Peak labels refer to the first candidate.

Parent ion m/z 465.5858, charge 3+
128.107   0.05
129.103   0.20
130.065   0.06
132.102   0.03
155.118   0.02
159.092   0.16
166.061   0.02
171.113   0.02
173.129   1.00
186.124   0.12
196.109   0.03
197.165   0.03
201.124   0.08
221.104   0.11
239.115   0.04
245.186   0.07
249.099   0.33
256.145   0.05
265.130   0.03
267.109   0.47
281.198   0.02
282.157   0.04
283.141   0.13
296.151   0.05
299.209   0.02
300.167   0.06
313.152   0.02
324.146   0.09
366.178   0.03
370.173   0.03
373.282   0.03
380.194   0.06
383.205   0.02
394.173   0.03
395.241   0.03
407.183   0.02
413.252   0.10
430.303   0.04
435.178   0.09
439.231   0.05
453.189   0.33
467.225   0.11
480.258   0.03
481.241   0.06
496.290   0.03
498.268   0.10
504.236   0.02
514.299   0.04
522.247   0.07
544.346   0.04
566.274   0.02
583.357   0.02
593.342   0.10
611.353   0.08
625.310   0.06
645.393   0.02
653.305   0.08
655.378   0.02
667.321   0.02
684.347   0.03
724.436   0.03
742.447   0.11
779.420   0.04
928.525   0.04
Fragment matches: 132.10 is y1 | 245.19 is y2 | 373.28 is y3 | 430.30 is y4 | 544.35 is y5 | 645.39 is y6 | 742.45 is y7 | 928.53 is y8 | 201.12 is b2 | 467.23 is b4 | 653.31 is b5 | 724.44 is y7-H2O | 173.13 is a2 | 439.23 is a4 | 625.31 is a5 | 299.21 is int. GKL | 300.17 is int. NGK | 313.15 is int. PTN | 370.17 is int. PTNG | 380.19 is int. IEH | 413.25 is int. NGKL | 435.18 is int. EHW-H2O | 453.19 is int. EHW | 498.27 is int. PTNGK | 522.25 is int. HWPT | 566.27 is int. IEHW | 611.35 is int. PTNGKL | 159.09 is Imm-W
Rank 1: SIEHWPTNGKLL 0.99
Modifications: none
Molecular formula: C64H99N17O18
Theoretical neutral mass: 1393.7354 Da
Precursor error: +0.1 ppm
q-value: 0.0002
Source protein: Large ribosomal subunit protein mL50 (mrpl-50, Q22623)
Organism: Caenorhabditis elegans
Measured neutral mass: 1393.736 Da
Residues whose order the peaks leave open: S1-I2, E3-H4

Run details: The sample derives from Caenorhabditis elegans. The digesting enzyme was chymotrypsin.